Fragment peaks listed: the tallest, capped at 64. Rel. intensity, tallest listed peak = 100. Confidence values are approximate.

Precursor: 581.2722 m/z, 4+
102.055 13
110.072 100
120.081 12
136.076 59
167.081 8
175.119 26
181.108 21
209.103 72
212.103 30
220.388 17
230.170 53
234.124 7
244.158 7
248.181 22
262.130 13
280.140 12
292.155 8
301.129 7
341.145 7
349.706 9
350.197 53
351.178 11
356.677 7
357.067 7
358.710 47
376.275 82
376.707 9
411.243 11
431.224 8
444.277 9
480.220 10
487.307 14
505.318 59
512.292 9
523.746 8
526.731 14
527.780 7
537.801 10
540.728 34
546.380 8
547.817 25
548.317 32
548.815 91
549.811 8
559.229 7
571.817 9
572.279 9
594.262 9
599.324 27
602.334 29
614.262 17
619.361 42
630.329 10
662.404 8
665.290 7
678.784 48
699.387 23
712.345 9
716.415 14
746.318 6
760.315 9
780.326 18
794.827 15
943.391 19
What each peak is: 376.275 is y1 +K[+229.1629], 505.318 is y2 +E, 619.361 is y3 +N, 716.415 is y4 +P, 358.710 is y4++, 209.103 is b2 +HA, 280.140 is b3 +A, 351.178 is b4 +A, 480.220 is b5 +E, 594.262 is b6 +N, 780.326 is b8 +AD, 943.391 is b9 +Y, 540.728 is b10++ +H, 614.262 is b11++ +F, 678.784 is b12++ +E, 760.315 is b13++ +Y, 487.307 is y2-H2O, 244.158 is y2-H2O++, 602.334 is y3-NH3, 699.387 is y4-NH3, 349.706 is y4-H2O++, 350.197 is y4-NH3++, 262.130 is b3-H2O, 794.827 is b14-H2O++, 181.108 is a2, 212.103 is internal PN, 301.129 is internal YH, 341.145 is internal PNE, 102.055 is Imm-E, 110.072 is Imm-H, 120.081 is Imm-F, 136.076 is Imm-Y, 230.170 is intact tag
Proposed sequence: HAAAENADYHFEYSPNEK[+229.1629]
Certainty: high
Modifications: a TMT 6/10/11-plex tag on K18; Chemical formula: C100[13C]4H145N26[15N]O34; Calculated monoisotopic mass: 2321.0552 Da; Share of listed intensity explained: 69%; Cleavages seen: 15 of 17; Protein match: Indolepyruvate oxidoreductase subunit IorA (iorA, A0ABX6NCR0); Position in protein: 54-71; Stretches of unproven order: H1-A2, A7-D8

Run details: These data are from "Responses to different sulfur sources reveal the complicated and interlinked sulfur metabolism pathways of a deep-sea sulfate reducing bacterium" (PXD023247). The sample is from Oceanidesulfovibrio marinus. Proteins were subjected to digestion with trypsin. Instrument and fragmentation method: Q Exactive Plus, HCD.